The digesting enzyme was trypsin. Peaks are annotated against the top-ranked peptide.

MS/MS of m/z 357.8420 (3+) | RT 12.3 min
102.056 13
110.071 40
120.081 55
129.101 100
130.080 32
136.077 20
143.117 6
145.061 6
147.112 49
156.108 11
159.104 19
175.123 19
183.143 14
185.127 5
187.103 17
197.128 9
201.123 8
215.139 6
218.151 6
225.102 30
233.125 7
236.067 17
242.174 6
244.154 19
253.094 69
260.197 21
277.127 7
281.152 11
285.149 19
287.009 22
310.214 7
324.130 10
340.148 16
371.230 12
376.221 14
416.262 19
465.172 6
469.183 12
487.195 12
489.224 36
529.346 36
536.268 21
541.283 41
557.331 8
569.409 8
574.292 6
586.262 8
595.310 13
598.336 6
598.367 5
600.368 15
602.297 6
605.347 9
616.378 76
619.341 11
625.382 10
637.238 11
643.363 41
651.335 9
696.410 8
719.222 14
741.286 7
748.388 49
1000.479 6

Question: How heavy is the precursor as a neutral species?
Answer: Neutral mass: 1070.504 Da; formula: (m/z − 1.00728) × 3.

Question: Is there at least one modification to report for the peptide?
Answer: None.

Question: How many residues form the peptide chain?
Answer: Length: 9 residues.

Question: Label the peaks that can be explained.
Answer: y1+ +K = 147.112, y2+ +L = 260.197, y5+ +DFE = 651.335, y6+ +P = 748.388, y8+ +DH = 1000.479, b3+ +ADH = 324.130, y1-H2O+ = 129.101, y3-H2O+ = 371.230, int. DHPD = 465.172, immonium E = 102.056, immonium H = 110.071, immonium F = 120.081

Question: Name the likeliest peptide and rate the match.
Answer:
1) ADHPDFELK (98%)

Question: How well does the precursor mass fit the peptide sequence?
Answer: Taking 357.8417 as the calculated m/z, the error equals +0.8 ppm.